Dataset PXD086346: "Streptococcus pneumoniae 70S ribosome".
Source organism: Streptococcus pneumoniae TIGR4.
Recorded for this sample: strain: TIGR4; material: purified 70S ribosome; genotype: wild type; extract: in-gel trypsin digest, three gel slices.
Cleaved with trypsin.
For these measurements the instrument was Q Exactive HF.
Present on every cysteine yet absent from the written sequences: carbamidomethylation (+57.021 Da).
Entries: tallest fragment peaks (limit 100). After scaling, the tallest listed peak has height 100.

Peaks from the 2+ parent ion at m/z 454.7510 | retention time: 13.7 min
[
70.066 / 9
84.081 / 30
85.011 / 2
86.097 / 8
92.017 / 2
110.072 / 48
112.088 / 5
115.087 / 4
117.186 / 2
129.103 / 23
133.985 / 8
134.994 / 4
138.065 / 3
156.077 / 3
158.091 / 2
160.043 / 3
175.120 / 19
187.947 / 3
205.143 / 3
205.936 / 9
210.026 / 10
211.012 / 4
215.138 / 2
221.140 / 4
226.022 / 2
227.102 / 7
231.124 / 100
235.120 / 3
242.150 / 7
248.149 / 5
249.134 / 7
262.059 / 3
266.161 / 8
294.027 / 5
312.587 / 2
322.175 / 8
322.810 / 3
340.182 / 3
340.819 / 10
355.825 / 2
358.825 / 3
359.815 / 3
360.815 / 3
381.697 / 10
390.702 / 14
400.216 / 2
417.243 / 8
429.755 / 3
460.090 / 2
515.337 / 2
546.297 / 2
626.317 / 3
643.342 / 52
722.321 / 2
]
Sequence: KHPELER (prob. 99%)
Precursor error: -0.1 ppm | Share of listed intensity explained: 50% | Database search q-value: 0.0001 | Protein: Choline transporter (proWX, A0A0H2URM9) | Residues: 456-462 | Measured neutral mass: 907.487 Da | Order taken from the database: P3-E4, L5-E6
Matched peaks: 643.342 = y5, 110.072 = Imm-H, 84.081 = Imm-K-NH3, 175.120 = y1, 390.702 = y6^2, 381.697 = y6-H2O^2, 70.066 = Imm-P, 322.175 = y5^2, 266.161 = b2, 417.243 = y3, 86.097 = Imm-L/I, 249.134 = b2-NH3, 227.102 = int. PE, 248.149 = b2-H2O, 112.088 = Imm-R-NH3, 235.120 = int. HP, 626.317 = y5-NH3, 400.216 = y3-NH3, 158.091 = y1-NH3